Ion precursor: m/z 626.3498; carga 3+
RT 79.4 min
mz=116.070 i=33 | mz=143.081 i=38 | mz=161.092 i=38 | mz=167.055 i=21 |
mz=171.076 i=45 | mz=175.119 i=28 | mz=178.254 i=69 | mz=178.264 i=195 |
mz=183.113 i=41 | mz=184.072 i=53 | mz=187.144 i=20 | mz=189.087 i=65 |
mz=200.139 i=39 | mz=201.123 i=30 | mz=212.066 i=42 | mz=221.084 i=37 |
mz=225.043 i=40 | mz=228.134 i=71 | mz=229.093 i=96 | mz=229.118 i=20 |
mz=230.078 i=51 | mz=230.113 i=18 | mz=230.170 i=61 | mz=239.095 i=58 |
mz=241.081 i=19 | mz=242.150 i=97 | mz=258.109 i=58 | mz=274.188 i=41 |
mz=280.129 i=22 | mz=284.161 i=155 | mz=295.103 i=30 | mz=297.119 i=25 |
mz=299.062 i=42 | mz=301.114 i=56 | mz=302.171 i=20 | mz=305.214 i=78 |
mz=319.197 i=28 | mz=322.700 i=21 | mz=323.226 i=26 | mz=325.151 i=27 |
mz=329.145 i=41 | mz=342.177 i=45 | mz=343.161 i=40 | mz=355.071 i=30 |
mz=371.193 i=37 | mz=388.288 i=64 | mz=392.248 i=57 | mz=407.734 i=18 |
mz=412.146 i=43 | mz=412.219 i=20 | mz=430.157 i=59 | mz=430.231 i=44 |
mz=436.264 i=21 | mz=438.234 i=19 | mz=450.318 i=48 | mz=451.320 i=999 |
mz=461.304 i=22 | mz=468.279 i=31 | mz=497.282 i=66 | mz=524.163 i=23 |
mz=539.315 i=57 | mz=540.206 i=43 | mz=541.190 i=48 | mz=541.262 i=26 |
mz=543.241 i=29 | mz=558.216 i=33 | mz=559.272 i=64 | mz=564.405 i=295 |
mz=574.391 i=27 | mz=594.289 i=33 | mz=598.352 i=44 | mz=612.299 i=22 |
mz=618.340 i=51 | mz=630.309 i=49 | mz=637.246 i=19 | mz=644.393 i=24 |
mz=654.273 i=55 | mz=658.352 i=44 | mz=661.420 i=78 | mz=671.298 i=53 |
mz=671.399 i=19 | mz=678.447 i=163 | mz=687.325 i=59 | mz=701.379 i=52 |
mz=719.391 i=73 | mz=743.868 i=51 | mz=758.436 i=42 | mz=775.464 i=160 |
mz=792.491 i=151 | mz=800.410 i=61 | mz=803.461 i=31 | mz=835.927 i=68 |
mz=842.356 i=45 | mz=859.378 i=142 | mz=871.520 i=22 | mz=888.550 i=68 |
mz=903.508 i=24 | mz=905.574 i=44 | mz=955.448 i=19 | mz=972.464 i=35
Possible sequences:
1) STLQEANDILNNLK(+304.21)	99%
Mods: a TMTpro tag on K14
Molecular formula: C74[13C]7H138N20[15N]2O28
Error: +2.6 ppm
From protein: Laminin subunit gamma-1 (Lamc1, P02468)
Organism: Mus musculus
Measured neutral mass: 1876.028 Da
Order not shown by the fragments: S1-T2, N7-D8
Peak annotations: 161.092: a2, 171.076: b2-H2O, 189.087: b2, 200.139: int. LN-CO, 201.123: int. DI-CO, 228.134: int. LN, 229.093: int. NN, 229.118: int. DI, 230.078: int. ND, 230.113: int. QE-CO, 242.150: int. LQ, 258.109: int. QE, 284.161: b3-H2O, 301.114: int. AND, 302.171: b3, 305.214: tag ion, 329.145: int. QEA, 342.177: int. LNN, 343.161: int. NDI, 371.193: int. LQE, 412.219: b4-H2O, 430.157: int. EAND, 430.231: b4, 451.320: y1, 541.262: b5-H2O, 559.272: b5, 564.405: y2, 612.299: b6-H2O, 630.309: b6, 661.420: y3-NH3, 678.447: y3, 775.464: y4-NH3, 792.491: y4, 842.356: b8-NH3, 859.378: b8, 888.550: y5-NH3, 905.574: y5, 972.464: b9

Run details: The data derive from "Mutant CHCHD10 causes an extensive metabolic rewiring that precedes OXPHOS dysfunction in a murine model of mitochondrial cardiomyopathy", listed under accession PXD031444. The origin of the sample is Mus musculus. Conditions of this sample: material: heart. Digest: trypsin. The peptide ions were fragmented by HCD; the mass spectrometer was Orbitrap Fusion Lumos.